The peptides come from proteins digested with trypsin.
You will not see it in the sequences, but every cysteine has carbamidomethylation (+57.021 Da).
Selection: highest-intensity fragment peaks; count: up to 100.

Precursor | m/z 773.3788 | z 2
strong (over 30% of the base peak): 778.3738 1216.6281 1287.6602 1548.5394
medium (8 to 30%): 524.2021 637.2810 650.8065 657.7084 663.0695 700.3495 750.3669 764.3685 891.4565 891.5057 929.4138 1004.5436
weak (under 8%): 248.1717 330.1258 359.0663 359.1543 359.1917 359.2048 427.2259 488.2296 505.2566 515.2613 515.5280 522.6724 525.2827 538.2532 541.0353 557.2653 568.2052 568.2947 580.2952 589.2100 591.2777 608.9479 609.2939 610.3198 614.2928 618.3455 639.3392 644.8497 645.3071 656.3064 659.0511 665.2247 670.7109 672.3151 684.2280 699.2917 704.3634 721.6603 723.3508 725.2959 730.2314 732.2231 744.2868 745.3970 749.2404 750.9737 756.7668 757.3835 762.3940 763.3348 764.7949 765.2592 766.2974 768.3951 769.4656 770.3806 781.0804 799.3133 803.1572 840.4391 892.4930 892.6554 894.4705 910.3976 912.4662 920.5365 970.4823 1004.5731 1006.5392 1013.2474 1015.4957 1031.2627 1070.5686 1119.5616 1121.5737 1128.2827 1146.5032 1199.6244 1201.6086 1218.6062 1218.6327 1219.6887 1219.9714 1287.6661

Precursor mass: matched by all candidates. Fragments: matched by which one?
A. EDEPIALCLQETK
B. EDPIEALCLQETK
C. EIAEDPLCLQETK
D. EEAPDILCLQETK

EEAPDILCLQETK, option D. b and y ions matched: 4 for A, 4 for B, 4 for C and 9 for D.

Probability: 99%
Interpreted peaks: 505.2566 (y4); 618.3455 (y5); 778.3738 (y6); 891.4565 (y7); 1004.5436 (y8); 1119.5616 (y9); 1216.6281 (y10); 1287.6602 (y11); 330.1258 (b3); 359.1917 (y3-H2O); 488.2296 (y4-NH3); 700.3495 (y12-NH3++); 524.2021 (b5-H2O); 637.2810 (b6-H2O); 750.3669 (b7-H2O); 910.3976 (b8-H2O); 764.3685 (precursor-H2O++); 359.1543 (int(QET)); 515.2613 (int(LCLQ))